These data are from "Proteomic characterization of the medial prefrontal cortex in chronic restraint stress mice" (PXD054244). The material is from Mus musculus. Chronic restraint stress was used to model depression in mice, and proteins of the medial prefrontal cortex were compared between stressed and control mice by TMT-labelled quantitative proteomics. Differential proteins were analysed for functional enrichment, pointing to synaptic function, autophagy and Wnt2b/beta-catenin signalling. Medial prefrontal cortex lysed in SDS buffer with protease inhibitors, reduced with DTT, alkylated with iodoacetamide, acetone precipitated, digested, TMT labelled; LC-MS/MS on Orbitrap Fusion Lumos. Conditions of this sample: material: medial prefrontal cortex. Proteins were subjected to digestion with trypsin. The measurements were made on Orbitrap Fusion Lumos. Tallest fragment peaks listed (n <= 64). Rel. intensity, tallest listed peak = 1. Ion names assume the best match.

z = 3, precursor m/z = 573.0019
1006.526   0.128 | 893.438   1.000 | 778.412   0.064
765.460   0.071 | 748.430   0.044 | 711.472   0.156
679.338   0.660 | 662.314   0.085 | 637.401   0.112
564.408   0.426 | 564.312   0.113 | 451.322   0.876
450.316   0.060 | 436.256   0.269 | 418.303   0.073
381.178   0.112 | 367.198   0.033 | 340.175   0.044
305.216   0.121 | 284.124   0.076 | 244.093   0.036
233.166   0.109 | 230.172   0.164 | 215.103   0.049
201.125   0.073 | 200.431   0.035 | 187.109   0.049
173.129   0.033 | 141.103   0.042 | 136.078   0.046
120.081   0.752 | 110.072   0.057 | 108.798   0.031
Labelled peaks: y1+ at 451.322 | y2+ at 564.408 | y3+ at 711.472 | b1+ at 436.256 | b2+ at 564.312 | b3+ at 679.338 | b4+ at 778.412 | b5+ at 893.438 | b6+ at 1006.526 | b3-NH3+ at 662.314 | int DV-CO at 187.109 | int DV at 215.103 | int QD at 244.093 | Imm-F at 120.081 | cleaved tag at 305.216
Possible sequences: {"[TMTpro]-MQDVDLFIK[TMTpro]": "very strong, 99%"}
Formula: C66[13C]14H131N13[15N]4O21S; Calculated mass: 1715.9777 Da; Precursor error: +3.6 ppm; Intensity explained: 80%; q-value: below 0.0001; Protein match: O-phosphoseryl-tRNA(Sec) selenium transferase (Sepsecs, Q6P6M7); Stretches of unproven order: none